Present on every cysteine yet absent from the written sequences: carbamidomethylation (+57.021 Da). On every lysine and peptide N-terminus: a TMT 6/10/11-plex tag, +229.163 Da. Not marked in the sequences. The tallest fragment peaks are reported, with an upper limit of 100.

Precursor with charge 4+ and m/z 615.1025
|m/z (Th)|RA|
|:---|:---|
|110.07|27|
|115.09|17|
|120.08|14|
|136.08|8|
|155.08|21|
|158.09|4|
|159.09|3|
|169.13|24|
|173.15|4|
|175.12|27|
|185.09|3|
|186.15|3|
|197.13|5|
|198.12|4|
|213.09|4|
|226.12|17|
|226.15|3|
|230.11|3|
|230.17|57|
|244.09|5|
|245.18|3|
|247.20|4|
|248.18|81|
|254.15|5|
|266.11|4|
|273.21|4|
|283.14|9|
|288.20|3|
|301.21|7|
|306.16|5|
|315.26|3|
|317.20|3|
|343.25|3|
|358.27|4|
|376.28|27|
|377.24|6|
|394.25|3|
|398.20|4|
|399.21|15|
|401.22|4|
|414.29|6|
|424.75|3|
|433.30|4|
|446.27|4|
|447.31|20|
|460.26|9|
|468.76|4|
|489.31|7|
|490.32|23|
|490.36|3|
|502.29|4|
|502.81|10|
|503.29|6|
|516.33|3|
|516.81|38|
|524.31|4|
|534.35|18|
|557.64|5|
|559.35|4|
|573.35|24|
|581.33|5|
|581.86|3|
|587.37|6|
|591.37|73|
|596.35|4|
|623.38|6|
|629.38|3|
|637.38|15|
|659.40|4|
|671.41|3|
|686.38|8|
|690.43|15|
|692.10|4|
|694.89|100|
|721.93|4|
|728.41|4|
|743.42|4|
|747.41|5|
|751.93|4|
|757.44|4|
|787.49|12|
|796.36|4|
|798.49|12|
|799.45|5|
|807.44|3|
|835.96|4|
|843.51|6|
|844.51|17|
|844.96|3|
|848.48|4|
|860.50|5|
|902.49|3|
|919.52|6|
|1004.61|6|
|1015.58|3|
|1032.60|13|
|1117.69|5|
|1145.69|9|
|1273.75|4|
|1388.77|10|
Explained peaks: {"694.89": "b10++", "591.37": "y4", "230.17": "whole tag", "516.81": "b7++", "376.28": "y1", "573.35": "b8++", "169.13": "int. PV-CO", "155.08": "int. GP", "447.31": "y2", "534.35": "y3", "844.51": "y7", "226.12": "int. PQ", "637.38": "b9++", "690.43": "y5", "120.08": "Imm-F", "1032.60": "b7", "787.49": "y6", "1388.77": "b10", "460.26": "b6++", "1145.69": "b8", "283.14": "int. PQG", "686.38": "b10-NH3++", "919.52": "b6", "1004.61": "a7", "244.09": "int. QD", "1117.69": "a8", "254.15": "int. GPV", "197.13": "int. PV", "1273.75": "b9", "743.42": "b11++", "358.27": "y1-H2O", "835.96": "b13++", "848.48": "b5", "198.12": "int. PQ-CO", "213.09": "int. DP", "1015.58": "b7-NH3", "516.33": "y3-H2O", "185.09": "int. DP-CO", "902.49": "b6-NH3", "807.44": "b12++", "317.20": "b1", "394.25": "y6++", "424.75": "b5++"}
Leading candidate: SRVFEALIQDPQGPVGSAK
Assignment confidence: confident
Calculated mass: 2456.3793 Da; Intensity explained: 60%; Bonds covered: 15 of 18; Measured neutral mass: 2456.381 Da; Order not shown by the fragments: R2-E5

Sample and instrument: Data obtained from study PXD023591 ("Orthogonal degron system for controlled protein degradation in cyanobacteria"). The analysed material came from Synechococcus elongatus PCC 7942 = FACHB-805. Experimental condition: strain: PCC 7942; method: TMT labelling, nanoLC-MS/MS Q Exactive HF-X, HCD DDA; mixed conditions: uninduced, 2 h induced, 4 h induced degron system (3 replicates each). Protease for the digest: trypsin.